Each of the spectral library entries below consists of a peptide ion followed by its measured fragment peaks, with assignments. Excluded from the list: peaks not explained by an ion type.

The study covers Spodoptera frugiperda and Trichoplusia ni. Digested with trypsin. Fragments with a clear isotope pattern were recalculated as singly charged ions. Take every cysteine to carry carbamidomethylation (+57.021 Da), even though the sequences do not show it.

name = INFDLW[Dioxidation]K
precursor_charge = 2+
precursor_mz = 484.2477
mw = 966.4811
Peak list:
120.081,100 imm. F
129.102,69 y1-18
130.086,38 y1-17
147.113,61 y1
200.139,30 a2
201.123,22 int(DL-28)
211.107,34 b2-17
228.134,50 b2
229.118,16 int(DL)
234.123,17 int(NF-28)
235.108,7 int(FD-28)
262.118,38 int(NF)
263.101,23 int(FD)
332.162,11 int(LW[Dioxidation])
348.155,79 y2-17
365.182,73 y2
376.187,10 int(FDL)
377.144,26 int(NFD)
473.201,6 b4-17
478.266,79 y3
593.291,54 y4
740.362,56 y5
837.379,40 y6-17
854.402,50 y6
END
Probability: 0.90

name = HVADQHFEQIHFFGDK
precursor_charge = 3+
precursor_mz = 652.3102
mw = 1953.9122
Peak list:
110.072,100 imm. H
120.081,15 imm. F
129.103,10 y1-18
130.087,8 y1-17
147.113,11 y1
171.113,3 int(VA)
209.140,35 a2
237.135,20 b2
244.093,8 int(DQ)
257.140,5 int(HF-28)
262.140,4 y2
285.135,9 int(HF)
290.161,3 b3-18
319.161,9 y3
423.196,12 b4
466.232,10 y4
551.258,11 b5
613.298,8 y5
660.322,7 a6
688.317,12 b6
750.357,8 y6
835.386,3 b7
964.429,5 b8
1092.485,8 b9
1205.574,5 b10
1267.611,4 y10
1314.634,3 a11
1342.634,3 b11
1514.717,3 y12-18
END
Probability: 0.99